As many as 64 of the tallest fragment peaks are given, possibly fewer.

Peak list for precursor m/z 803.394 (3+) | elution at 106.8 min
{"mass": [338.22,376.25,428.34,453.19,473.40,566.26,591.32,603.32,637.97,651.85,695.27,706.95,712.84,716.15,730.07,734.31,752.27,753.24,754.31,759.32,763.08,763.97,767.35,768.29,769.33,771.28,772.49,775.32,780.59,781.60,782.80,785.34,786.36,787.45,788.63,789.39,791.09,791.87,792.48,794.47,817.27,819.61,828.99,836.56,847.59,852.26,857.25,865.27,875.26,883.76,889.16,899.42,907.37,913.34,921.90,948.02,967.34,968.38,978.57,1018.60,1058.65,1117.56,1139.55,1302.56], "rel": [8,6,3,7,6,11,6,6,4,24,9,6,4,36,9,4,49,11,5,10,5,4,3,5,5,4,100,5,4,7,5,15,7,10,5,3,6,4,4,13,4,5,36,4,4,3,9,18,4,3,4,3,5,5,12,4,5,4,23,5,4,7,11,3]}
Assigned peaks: 338.22 -> y(2), 428.34 -> b(2), 453.19 -> y(3), 566.26 -> y(4), 591.32 -> b(3), 651.85 -> b(9)^2, 695.27 -> y(5), 716.15 -> b(10)^2, 734.31 -> y(6)-H2O, 752.27 -> y(6), 753.24 -> y(6)+i, 772.49 -> b(11)^2, 828.99 -> b(12)^2, 857.25 -> b(13)^2, 865.27 -> y(7), 921.90 -> b(14)^2, 967.34 -> b(6), 968.38 -> b(6)+i, 978.57 -> y(8) or b(15)^2, 1117.56 -> b(17)^2, 1139.55 -> b(8), 1302.56 -> b(9)
Peptide candidates:
- (+229.16)-VVYTC(+57.02)DDGYQLLGEIDYR (confidence 99%)
Elemental formula: C104[13C]4H163N24[15N]O35S; Explained intensity: 64%; Bonds covered: 13 of 17; From protein: Complement factor H (Cfh, P06909); Location: 110-127; Taxon: Mus musculus; Observed mass: 2407.160 Da; Order not fixed by the main ion series: V1-V2, T4-D6, D7-G8

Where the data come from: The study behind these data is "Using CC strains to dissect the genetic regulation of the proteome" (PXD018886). The sample analysed here came from Mus musculus. Conditions of this sample: material: liver; strain: Collaborative Cross inbred strains (mixed); mixed: 10 Collaborative Cross mice of both sexes plus pooled reference channel. Peptides were generated by digestion with trypsin. Run on Orbitrap Fusion Lumos, fragmented with CID. Fragments were measured at unit resolution, so match them within 0.5 m/z.